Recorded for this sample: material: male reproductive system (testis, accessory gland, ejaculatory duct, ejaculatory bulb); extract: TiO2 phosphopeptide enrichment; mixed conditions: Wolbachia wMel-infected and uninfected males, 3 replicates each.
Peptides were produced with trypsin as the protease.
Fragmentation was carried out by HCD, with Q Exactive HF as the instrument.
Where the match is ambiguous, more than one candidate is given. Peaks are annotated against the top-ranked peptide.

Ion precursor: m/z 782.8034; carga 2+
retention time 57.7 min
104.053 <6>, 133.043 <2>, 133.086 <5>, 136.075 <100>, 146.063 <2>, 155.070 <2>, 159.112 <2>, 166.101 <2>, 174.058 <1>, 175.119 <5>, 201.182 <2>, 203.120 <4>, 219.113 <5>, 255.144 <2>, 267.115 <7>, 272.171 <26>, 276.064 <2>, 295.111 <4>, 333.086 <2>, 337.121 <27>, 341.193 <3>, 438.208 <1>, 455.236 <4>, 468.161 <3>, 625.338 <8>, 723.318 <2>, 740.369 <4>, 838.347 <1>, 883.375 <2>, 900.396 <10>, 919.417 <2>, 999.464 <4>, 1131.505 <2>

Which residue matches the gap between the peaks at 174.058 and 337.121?
The gap comes to 163.063. The residue that fits is tyrosine (Y), residue mass 163.063.

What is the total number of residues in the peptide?
The peptide is 12 residues long.

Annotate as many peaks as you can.
104.053 immonium M; 133.043 immonium C(cam); 136.075 immonium Y; 146.063 a1; 174.058 b1; 175.119 y1; 255.144 y2-NH3; 267.115 int YM-CO; 272.171 y2; 276.064 int C(+57.02)D; 295.111 int YM; 333.086 int C(+57.02)DG; 337.121 b2; 341.193 y3-H3PO4; 455.236 y4-H3PO4; 468.161 b3; 625.338 y6-H3PO4; 723.318 y6; 740.369 y7-H3PO4; 838.347 y7; 900.396 y8-H3PO4; 999.464 y9-H3PO4

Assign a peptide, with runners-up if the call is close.
(+42.01)-MYMVC(+57.02)DGLNS(+79.97)PR (prob. 0.99)

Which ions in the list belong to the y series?
y1, y2, y6 and y7.

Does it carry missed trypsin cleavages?
The peptide contains none.

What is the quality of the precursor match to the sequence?
The m/z calculates to 782.8033, so the error is +0.1 ppm.